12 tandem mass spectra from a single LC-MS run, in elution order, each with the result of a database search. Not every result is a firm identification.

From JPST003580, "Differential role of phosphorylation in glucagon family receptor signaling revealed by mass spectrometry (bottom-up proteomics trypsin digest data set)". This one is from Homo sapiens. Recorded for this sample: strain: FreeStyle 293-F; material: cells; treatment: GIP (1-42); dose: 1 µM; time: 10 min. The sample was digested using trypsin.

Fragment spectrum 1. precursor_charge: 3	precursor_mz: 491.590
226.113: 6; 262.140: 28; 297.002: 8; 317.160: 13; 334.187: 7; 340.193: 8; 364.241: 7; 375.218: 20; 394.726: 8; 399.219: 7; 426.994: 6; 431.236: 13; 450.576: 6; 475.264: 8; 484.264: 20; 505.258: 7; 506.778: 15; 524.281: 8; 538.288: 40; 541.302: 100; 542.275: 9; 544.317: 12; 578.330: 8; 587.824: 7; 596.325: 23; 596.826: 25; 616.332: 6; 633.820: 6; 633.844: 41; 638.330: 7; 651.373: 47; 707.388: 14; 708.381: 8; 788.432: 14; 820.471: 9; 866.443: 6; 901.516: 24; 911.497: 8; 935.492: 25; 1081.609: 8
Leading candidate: (+57.02)-TGQPMIHIYLDK
Confidence in the match: low, 60%
Lower-ranked matches: TGQPM(+57.02)IHIYLDK - very low, 15%; another sequence or form - very low, 25%
Too few site-determining ions to place the modification firmly.
Observed mass: 1471.748 Da
Fragment annotation, taking the likeliest candidate: y2 262.140, y4 538.288, y5 651.373, y6 788.432, y7 901.516

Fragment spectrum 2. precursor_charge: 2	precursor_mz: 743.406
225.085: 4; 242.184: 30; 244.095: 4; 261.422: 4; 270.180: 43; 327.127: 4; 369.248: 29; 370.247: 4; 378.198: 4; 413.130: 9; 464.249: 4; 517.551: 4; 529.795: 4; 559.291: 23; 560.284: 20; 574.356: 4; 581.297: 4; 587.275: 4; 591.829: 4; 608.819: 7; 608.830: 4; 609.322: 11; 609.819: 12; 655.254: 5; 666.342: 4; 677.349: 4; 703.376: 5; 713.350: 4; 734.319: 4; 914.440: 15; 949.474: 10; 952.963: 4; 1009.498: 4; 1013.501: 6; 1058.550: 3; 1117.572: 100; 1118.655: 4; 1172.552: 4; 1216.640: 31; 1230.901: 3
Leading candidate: (+57.02)-LVVPASQC(+57.02)GSLIGK
Confidence in the match: low, 40%
Lower-ranked matches: another sequence or form - low, 60%
Observed mass: 1484.797 Da
Fragment annotation: a2 242.184, b2 270.180, b3 369.248, y11++ 559.291, y6 574.356, y12++ 608.819, y9 949.474, y11 1117.572, y12 1216.640

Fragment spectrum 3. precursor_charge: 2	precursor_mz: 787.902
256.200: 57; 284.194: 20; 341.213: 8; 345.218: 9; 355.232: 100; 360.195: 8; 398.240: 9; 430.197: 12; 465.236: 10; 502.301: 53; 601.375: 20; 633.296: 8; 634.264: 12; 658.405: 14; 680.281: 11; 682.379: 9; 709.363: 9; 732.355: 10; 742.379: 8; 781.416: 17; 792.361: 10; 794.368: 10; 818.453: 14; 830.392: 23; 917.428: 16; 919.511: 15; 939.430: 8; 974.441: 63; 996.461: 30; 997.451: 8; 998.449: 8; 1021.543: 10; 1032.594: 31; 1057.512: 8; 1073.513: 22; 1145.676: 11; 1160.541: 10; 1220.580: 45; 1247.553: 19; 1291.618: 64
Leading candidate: (+57.02)-IIAFVGSPVEDNEK
Confidence in the match: medium, 75%
Lower-ranked matches: another sequence or form - very low, 25%
Observed mass: 1573.789 Da
Fragment annotation: a2 256.200, b2 284.194, b3 355.232, b4 502.301, b5 601.375, y5 634.264, b6 658.405, y7 830.392, y8 917.428, y9 974.441, y10 1073.513, y11 1220.580, y12 1291.618

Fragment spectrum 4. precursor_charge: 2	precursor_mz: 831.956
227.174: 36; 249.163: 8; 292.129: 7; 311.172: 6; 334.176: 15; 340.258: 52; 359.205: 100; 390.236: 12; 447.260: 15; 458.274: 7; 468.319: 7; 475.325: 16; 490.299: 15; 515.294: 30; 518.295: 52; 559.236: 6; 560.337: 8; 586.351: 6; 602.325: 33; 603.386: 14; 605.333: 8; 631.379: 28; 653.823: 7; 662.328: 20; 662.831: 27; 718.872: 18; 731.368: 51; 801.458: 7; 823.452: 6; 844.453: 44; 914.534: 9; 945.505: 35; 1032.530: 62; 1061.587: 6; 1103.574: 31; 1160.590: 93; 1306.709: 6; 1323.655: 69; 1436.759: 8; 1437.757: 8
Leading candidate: unidentified
Observed mass: 1661.897 Da

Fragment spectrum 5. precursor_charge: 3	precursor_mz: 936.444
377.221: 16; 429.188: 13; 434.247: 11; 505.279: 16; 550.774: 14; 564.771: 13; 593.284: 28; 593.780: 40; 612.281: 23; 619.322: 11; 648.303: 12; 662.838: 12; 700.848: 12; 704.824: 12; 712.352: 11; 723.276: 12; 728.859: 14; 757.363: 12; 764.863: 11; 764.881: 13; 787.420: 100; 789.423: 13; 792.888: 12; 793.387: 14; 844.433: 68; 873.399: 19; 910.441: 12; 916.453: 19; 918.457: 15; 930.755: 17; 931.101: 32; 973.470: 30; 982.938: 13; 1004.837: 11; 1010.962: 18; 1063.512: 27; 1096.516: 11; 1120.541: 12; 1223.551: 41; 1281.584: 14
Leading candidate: AYH(+57.02)EQLSVAEITNAC(+57.02)FEPANQMVK
Confidence in the match: very low, 20%
Lower-ranked matches: (+57.02)-AYHEQLSVAEITNAC(+57.02)FEPANQMVK - very low, 10%; AYHEQLSVAE(+57.02)ITNAC(+57.02)FEPANQMVK - very low, 5%; another sequence or form - medium, 65%
Too few site-determining ions to place the modification firmly.
Observed mass: 2806.310 Da
Fragment annotation, taking the likeliest candidate: y3 377.221, b3 429.188, y4 505.279, b10++ 593.284, y10++ 612.281, y5 619.322, y12++ 704.824, b13++ 757.363, y7 787.420, b14++ 792.888, b14++ 13C 793.387, y8 916.453, p-NH3+++ 930.755, b17++ 1010.962, y9 1063.512, y10 1223.551, b22++ 1281.584

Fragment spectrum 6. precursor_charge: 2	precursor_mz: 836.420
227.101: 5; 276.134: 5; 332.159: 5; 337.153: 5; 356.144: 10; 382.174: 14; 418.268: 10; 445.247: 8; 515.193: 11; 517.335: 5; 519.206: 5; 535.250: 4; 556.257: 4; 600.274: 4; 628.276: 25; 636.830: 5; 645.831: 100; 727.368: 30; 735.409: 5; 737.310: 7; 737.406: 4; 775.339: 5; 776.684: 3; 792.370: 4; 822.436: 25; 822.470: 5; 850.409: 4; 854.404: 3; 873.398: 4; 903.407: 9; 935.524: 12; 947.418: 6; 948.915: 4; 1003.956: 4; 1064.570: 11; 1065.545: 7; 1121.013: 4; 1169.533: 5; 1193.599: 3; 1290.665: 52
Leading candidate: none found
Observed mass: 1670.825 Da

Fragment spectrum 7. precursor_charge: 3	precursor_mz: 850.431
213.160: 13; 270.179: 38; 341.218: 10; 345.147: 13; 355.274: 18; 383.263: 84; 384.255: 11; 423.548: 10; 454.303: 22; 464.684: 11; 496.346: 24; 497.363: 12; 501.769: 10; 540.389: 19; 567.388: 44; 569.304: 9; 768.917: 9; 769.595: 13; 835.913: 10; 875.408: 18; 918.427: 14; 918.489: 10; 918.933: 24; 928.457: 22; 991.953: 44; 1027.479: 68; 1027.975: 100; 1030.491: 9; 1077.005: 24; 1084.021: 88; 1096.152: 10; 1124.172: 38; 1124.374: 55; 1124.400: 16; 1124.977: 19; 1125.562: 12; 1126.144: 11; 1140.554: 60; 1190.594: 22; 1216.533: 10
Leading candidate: GLVLIAFSQYLQQC(+57.02)PFDEH(+57.02)VK
Confidence in the match: very low, 30%
Lower-ranked matches: GLVLIAFSQYLQQC(+57.02)PFDE(+57.02)HVK - very low, 10%; another sequence or form - low, 60%
Too few site-determining ions to place the modification firmly.
Observed mass: 2548.271 Da
Fragment annotation, taking the likeliest candidate: LV internal 213.160, b3 270.179, b4 383.263, b5 496.346, b6 567.388, y4 569.304, y14++ 918.427, y14++ 13C 918.933, y7 928.457, y15++ 991.953, y16++ 1027.479, y16++ 13C 1027.975, y17++ 1084.021, y18++ 1140.554, y9 1216.533

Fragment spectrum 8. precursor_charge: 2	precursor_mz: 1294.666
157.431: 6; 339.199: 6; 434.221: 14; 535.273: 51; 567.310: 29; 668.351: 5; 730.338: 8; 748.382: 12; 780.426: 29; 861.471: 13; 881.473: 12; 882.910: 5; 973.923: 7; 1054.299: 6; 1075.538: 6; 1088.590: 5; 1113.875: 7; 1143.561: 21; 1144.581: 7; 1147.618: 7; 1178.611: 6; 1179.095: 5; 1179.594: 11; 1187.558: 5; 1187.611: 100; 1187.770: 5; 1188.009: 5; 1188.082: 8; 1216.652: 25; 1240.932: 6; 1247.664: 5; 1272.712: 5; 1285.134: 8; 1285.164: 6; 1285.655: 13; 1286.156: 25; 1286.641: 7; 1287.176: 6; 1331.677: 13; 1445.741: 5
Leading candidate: (+57.02)-GVPQIEVTFDIDANGILSVTATDR
Confidence in the match: very low, 25%
Lower-ranked matches: another sequence or form - medium, 75%
Observed mass: 2587.317 Da
Fragment annotation: PQI internal 339.199, PQIEV internal 567.310, b7 780.426, b8 881.473, y20++ 1075.538, b10 1143.561, y22-H2O++ 1179.095, y22-NH3++ 1179.594, y22++ 1188.082, p-H2O++ 1285.655, p-NH3++ 1286.156, y14 1445.741

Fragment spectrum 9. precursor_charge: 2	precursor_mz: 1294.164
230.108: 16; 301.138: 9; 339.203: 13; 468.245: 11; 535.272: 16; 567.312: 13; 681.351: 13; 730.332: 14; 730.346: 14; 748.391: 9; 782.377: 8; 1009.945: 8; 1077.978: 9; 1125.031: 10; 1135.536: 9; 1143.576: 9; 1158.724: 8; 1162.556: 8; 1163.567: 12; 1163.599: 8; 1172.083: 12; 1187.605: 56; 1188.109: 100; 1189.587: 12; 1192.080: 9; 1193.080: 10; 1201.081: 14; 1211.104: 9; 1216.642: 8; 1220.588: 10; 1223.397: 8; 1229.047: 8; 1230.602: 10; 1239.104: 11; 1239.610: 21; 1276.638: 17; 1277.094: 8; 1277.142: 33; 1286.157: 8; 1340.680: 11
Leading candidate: (+57.02)-GVPQIEVTFDIDANGILNVTATDK
Confidence in the match: low, 40%
Lower-ranked matches: another sequence or form - low, 60%
Observed mass: 2586.313 Da
Fragment annotation: PQI internal 339.203, PQIE internal 468.245, y5 535.272, PQIEV internal 567.312, b6 681.351, y7 748.391, b10 1143.576, y22++ 1187.605, y22++ 13C 1188.109, y12 1216.642, b11-NH3 1239.610

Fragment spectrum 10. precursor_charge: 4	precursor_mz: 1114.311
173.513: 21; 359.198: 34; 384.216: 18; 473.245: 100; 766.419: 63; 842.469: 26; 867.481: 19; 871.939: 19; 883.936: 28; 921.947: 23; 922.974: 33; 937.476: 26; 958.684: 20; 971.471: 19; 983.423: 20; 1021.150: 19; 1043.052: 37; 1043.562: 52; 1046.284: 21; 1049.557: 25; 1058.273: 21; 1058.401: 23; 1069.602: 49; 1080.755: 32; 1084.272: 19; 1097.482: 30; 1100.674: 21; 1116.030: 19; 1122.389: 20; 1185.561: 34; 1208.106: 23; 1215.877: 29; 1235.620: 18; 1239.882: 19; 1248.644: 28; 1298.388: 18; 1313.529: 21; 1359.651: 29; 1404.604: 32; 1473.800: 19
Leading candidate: THLYTLILNPDN(+0.98)SFEILVDQSVVNSGNLLNDM(+15.99)TPPVNPSR
Confidence in the match: very low, 25%
Lower-ranked matches: THLYTLILNPDNSFEILVDQSVVNSGN(+0.98)LLNDM(+15.99)TPPVNPSR - very low, 10%; THLYTLILNPDNSFEILVDQSVVN(+0.98)SGNLLNDM(+15.99)TPPVNPSR - very low, 5%; THLYTLILNPDNSFEILVDQSVVNSGNLLNDM(+15.99)TPPVNPSR with an M+1 precursor - very low, 5%; another sequence or form - low, 55%
Observed mass: 4453.215 Da
Fragment annotation, taking the likeliest candidate: y3 359.198, y4 473.245, y7 766.419, b7 842.469, y8 867.481, b18++ 1043.052, b18++ 13C 1043.562, b9 1069.602, y22++ 1185.561, b21++ 1208.106, b22-H2O++ 1248.644

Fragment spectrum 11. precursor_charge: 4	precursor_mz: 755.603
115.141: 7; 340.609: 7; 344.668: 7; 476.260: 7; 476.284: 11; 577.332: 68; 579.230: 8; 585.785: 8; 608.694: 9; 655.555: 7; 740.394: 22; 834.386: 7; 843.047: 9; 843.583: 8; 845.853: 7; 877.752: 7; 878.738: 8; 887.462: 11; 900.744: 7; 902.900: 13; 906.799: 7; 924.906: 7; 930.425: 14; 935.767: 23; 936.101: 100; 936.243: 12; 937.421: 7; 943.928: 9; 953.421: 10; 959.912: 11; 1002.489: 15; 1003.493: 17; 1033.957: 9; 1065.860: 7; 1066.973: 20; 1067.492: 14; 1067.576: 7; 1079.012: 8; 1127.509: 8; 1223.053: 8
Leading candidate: TLSSSTQASLEIDSLFEGIDFYTSITR with a calcium ion in place of two protons (+37.947 Da); the site is not settled
Confidence in the match: low, 40%
Lower-ranked matches: another sequence or form - low, 60%
Observed mass: 3018.383 Da
Fragment annotation: y4 476.284, y5 577.332, y6 740.394, y7 887.462, y8 1002.489, y8 13C 1003.493, y18++ 1079.012

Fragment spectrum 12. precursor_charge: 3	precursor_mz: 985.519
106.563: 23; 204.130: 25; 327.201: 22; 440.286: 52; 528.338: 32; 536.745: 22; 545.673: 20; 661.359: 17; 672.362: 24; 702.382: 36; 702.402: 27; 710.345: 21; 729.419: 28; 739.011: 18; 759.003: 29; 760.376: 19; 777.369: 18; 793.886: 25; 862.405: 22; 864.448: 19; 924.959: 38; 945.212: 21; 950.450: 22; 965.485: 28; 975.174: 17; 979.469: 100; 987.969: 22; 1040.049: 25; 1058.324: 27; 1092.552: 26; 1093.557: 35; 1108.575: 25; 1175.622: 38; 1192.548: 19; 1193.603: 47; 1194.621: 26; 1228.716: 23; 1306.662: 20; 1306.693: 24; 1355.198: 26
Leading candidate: NVLIFDLGGGTFDVSILTIDDGIFE(+57.02)VK
Confidence in the match: very low, 20%
Lower-ranked matches: NVLIFDLGGGTFDVSILTIDD(+57.02)GIFEVK - very low, 15%; another sequence or form - medium, 65%
Too few site-determining ions to place the modification firmly.
Observed mass: 2953.535 Da
Fragment annotation, taking the likeliest candidate: b3 327.201, b4 440.286, b6 702.382, y7 864.448, y8 979.469, y9 1092.552, y9 13C 1093.557, y10 1193.603, y11 1306.693